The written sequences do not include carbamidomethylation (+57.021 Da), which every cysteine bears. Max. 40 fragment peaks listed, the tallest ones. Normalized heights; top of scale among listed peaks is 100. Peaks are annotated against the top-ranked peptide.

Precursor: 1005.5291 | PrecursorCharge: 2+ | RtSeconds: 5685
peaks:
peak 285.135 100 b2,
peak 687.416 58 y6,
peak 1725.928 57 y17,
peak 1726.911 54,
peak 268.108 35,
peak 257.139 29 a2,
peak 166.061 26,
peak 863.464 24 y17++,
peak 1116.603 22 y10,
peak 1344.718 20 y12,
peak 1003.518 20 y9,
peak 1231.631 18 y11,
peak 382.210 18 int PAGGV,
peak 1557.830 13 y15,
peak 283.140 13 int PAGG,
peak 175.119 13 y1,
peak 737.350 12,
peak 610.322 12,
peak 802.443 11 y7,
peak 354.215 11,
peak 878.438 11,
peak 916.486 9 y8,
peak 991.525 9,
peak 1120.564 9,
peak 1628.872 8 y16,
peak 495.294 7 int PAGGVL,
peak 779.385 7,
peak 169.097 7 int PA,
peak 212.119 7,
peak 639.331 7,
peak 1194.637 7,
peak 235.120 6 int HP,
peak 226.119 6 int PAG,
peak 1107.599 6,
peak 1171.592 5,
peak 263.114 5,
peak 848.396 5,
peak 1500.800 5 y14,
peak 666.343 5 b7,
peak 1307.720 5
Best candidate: FHPAGGVLDLSNN[+0.9840]GLTQLR (secure, 99%)
Precursor error: +5.3 ppm; Matched intensity: 67%; Bond coverage: 12 of 18; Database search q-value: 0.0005; From protein: Uncharacterized protein (A0A8R1WG48); Residues: 451-469; Taxon: Bombyx mori; Neutral mass: 2009.044 Da

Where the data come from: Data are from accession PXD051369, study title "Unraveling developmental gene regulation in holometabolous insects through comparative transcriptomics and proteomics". Sample organism: Bombyx mori. Conditions of this sample: material: whole animal; time: egg, freshly laid (white); stage: egg. The digestion used trypsin. The peptide ions were fragmented by HCD; the mass spectrometer was Orbitrap Exploris 480.